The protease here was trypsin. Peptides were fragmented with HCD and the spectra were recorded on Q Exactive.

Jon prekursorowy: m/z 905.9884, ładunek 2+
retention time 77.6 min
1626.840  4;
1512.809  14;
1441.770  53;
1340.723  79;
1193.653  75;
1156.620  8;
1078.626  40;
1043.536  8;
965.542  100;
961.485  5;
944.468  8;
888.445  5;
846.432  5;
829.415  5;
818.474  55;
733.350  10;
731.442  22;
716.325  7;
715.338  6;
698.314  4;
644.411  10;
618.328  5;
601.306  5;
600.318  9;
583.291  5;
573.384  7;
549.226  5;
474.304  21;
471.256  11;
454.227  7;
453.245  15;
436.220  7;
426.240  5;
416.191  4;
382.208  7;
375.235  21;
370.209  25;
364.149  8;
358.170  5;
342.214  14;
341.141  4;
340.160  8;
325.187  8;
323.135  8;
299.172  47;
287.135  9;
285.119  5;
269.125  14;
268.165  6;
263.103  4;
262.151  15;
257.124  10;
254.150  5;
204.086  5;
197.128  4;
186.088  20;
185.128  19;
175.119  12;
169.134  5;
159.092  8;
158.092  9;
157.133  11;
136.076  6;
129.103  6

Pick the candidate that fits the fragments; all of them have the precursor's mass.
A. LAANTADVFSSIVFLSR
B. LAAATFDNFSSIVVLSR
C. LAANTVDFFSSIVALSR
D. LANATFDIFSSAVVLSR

LANATFDIFSSAVVLSR, listed as D. Matched b and y ions stand at 9 for A, 6 for B, 9 for C and 21 for D.

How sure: 99%
Fragment assignments: 157.133 -> a2, 158.092 -> y1-NH3, 175.119 -> y1, 185.128 -> b2, 186.088 -> internal-AN, 257.124 -> internal-ANA, 262.151 -> y2, 263.103 -> internal-FD, 269.125 -> internal-NAT-H2O, 287.135 -> internal-NAT, 299.172 -> b3, 342.214 -> a4, 358.170 -> internal-ANAT, 364.149 -> internal-TFD, 370.209 -> b4, 375.235 -> y3, 453.245 -> b5-H2O, 454.227 -> b5-NH3, 471.256 -> b5, 474.304 -> y4, 600.318 -> b6-H2O, 618.328 -> b6, 644.411 -> y6, 715.338 -> b7-H2O, 716.325 -> b7-NH3, 731.442 -> y7, 733.350 -> b7, 818.474 -> y8, 829.415 -> b8-NH3, 846.432 -> b8, 965.542 -> y9, 1078.626 -> y10, 1193.653 -> y11, 1340.723 -> y12, 1441.770 -> y13, 1512.809 -> y14, 1626.840 -> y15